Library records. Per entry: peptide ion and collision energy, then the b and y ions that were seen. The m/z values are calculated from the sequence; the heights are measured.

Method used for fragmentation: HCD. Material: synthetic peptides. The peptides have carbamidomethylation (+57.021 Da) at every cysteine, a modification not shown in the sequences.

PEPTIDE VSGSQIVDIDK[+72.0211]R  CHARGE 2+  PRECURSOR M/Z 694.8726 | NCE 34
175.119 200 y1
187.108 123 b2
244.129 46 b3
331.161 32 b4
375.235 632 y2
459.220 84 b5
490.262 121 y3
572.304 49 b6
603.346 285 y4
645.338 15 y11++
718.373 556 y5
817.441 999 y6
930.525 534 y7
1058.584 160 y8
1145.616 68 y9
1202.638 180 y10
1289.670 104 y11

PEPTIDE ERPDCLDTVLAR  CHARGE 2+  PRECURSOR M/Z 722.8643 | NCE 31
175.119 999 y1
246.156 161 y2
286.151 565 b2
359.240 34 y3
494.214 15 b8++
498.231 727 b4
559.356 714 y5
580.292 217 y10++
658.343 229 y11++
674.383 81 y6
771.345 11 b6
787.467 57 y7
886.372 462 b7
947.498 579 y8
1062.525 62 y9
1159.578 299 y10
1199.573 51 b10
1270.610 163 b11

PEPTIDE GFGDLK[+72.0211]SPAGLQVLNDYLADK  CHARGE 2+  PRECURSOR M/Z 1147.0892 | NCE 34
147.113 157 y1
205.097 267 b2
262.119 116 b3
262.140 289 y2
333.177 350 y3
377.146 334 b4
446.261 290 y4
490.230 247 b5
558.290 29 b11++
609.324 272 y5
690.346 157 b6
724.351 186 y6
758.904 81 y14++
777.378 97 b7
802.420 26 y15++
838.394 455 y7
874.430 30 b8
951.478 506 y8
1050.547 353 y9
1115.573 53 b11
1178.605 239 y10
1243.632 39 b12
1291.689 89 y11
1342.700 46 b13
1348.711 345 y12
1419.748 155 y13
1516.801 999 y14
1603.833 541 y15
1803.949 96 y16

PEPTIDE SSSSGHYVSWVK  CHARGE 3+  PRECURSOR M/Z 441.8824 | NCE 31
147.113 999 y1
175.071 670 b2
246.181 331 y2
260.150 8 y4++
349.135 9 b4
391.216 27 y6++
403.177 6 b8++
432.261 145 y3
459.745 333 y7++
488.256 244 y8++
519.293 259 y4
531.772 327 y9++
543.216 10 b6
575.288 876 y10++
618.361 317 y5
618.804 361 y11++
706.279 3 b7
781.424 325 y6
805.348 63 b8
918.483 60 y7
975.505 58 y8
1062.537 35 y9